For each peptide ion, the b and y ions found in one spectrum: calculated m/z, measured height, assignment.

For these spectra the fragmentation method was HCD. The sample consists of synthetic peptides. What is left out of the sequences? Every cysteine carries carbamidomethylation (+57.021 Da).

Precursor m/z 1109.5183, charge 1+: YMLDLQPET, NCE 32
120.0655	2	y1
249.1081	9	y2
295.1111	100	b2
346.1609	63	y3
408.1952	22	b3
474.2195	5	y4
523.2221	92	b4
636.3062	19	b5
764.3647	8	b6

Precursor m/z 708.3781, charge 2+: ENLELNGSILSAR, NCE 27
175.1190	6	y1
244.0928	39	b2
246.1561	7	y2
333.1881	25	y3
357.1768	22	b3
446.2722	21	y4
465.7720	2	y9++
486.2195	18	b4
530.2933	1	y10++
559.3562	12	y5
586.8353	5	y11++
599.3035	7	b5
646.3882	12	y6
703.4097	59	y7
713.3464	3	b6
770.3679	1	b7
817.4526	100	y8
857.4000	1	b8
930.5367	88	y9
970.4840	1	b9
1059.5793	48	y10
1083.5681	1	b10
1172.6633	16	y11

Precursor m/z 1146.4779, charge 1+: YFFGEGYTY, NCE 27
182.0812	3	y1
311.1390	74	b2
446.1922	8	y3
458.2074	21	b3
503.2137	6	y4
515.2289	21	b4
632.2562	12	y5
644.2715	35	b5
689.2777	37	y6
701.2930	45	b6
836.3461	100	y7
864.3563	32	b7
965.4039	22	b8
983.4146	4	y8

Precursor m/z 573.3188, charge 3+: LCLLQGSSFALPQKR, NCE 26
175.1190	12	y1
274.1220	78	b2
303.2139	4	y2
387.2061	28	b3
500.2901	8	b4
528.3253	22	y4
545.8038	27	y10++
609.8331	36	y11++
628.3487	13	b5
666.3751	73	y12++
722.9172	100	y13++
802.9325	45	y14++

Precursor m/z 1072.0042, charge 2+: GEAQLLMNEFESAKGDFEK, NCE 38
147.1128	22	y1
187.0713	100	b2
258.1085	87	b3
276.1554	9	y2
386.1670	29	b4
423.2238	21	y3
499.2511	30	b5
595.2722	55	y5
723.3672	51	y6
794.4043	29	y7
881.4363	38	y8
1010.4789	9	y9
1157.5474	29	y10
1400.6328	10	y12